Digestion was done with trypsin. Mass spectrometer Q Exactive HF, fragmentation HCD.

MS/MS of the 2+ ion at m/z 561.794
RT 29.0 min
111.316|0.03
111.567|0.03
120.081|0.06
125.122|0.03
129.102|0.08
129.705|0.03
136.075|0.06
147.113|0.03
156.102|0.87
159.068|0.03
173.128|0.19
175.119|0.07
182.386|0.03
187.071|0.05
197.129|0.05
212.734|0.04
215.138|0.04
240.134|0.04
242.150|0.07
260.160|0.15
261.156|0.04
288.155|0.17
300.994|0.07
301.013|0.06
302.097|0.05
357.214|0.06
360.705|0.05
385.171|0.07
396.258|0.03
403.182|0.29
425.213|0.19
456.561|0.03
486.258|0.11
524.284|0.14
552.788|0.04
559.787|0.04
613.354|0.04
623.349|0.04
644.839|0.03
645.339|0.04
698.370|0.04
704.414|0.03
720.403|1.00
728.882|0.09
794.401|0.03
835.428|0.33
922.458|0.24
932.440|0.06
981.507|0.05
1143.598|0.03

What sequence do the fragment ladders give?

The 2+ precursor at m/z 561.794 corresponds to a neutral mass of 1121.573 Da.

y ladder, starting at 19.018 for water plus a proton, read from the C-terminus:
y1 175.119: +156.101 = R
y3 425.213: +250.094 = a gap consistent with C + F, or S + Y
y4 524.284: +99.071 = V
y5 623.349: +99.065 = V
y6 720.403: +97.054 = P
y7 835.428: +115.025 = D
y8 922.458: +87.030 = S
Whole peptide (MH+) minus the last y ion: 200.12 = a gap consistent with L/I + S, or T + V

Stepping through the b ions from the N-terminus, beginning from a proton (1.007):
b2 288.155: +287.148 = a gap consistent with M + R
b3 403.182: +115.027 = D
b? 698.370: +295.188 = an unresolved gap
Remainder from the last b ion to MH+ minus water: 406.20 = an unresolved gap

Combined: [200.12 Da]SDPVV[250.094 Da]R. These steps give only the mass of each gap.

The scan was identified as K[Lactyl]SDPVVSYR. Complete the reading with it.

200.12: K[Lactyl], 200.116 by calculation
250.094: SY, 250.095 by calculation
Total: 1121.572 Da calculated, 1121.573 Da from the precursor.

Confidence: 90%
Peak annotations:
Y immonium: 136.075
a1+: 173.128
y1+: 175.119
int. PV: 197.129
a2+: 260.160
b2+: 288.155
y6++: 360.705
b3-H2O+: 385.171
b3+: 403.182
y3+: 425.213
y4+: 524.284
p-H2O++: 552.788
y5+: 623.349
b6+: 698.370
y6+: 720.403
y7+: 835.428
y8+: 922.458